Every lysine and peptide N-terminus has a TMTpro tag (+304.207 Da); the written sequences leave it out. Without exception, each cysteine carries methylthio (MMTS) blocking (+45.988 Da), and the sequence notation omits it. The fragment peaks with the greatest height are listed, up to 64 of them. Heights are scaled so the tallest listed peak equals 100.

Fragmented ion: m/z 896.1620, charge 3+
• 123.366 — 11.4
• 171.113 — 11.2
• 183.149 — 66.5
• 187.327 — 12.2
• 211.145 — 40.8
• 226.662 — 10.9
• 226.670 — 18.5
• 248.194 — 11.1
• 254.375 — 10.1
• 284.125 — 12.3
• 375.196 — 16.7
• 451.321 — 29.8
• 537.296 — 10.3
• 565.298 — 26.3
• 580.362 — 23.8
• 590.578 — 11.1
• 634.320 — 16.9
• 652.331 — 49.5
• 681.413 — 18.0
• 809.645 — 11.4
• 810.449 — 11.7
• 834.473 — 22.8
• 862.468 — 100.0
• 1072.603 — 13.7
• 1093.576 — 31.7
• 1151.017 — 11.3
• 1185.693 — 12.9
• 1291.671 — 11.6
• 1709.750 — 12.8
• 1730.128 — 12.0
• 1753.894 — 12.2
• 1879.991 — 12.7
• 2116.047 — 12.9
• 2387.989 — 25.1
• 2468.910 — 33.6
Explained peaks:
y1 +K 451.321
y2 +E 580.362
y3 +T 681.413
y4 +E 810.449
y7 +PDA 1093.576
y9 +PT 1291.671
b2 +ME 565.298
b3 +S 652.331
b5 +PI 862.468
b7 +PI 1072.603
b8 +L 1185.693
b3-H2O 634.320
a5 834.473
internal PI-CO 183.149
internal PI 211.145
internal PDA 284.125
Best match: MESPIPILPLPTPDAETEK - 99%
Chemical formula: C109[13C]14H202N22[15N]4O37S
Calculated monoisotopic mass: 2685.4796 Da
Precursor mass error: -5.7 ppm
Share of listed intensity explained: 65%
Cleavages seen: 11 of 18
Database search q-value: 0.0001
From protein: Septin-5 (SEPTIN5, Q99719)
Protein positions: 325-343
Neutral mass: 2685.464 Da

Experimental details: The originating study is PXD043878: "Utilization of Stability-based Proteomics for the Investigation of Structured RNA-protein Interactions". Sample from Homo sapiens. Sample details: strain: LNCaP; material: nuclear lysate. Digestion was done with trypsin. Fragmentation was carried out by HCD, with Orbitrap Exploris 480 as the instrument.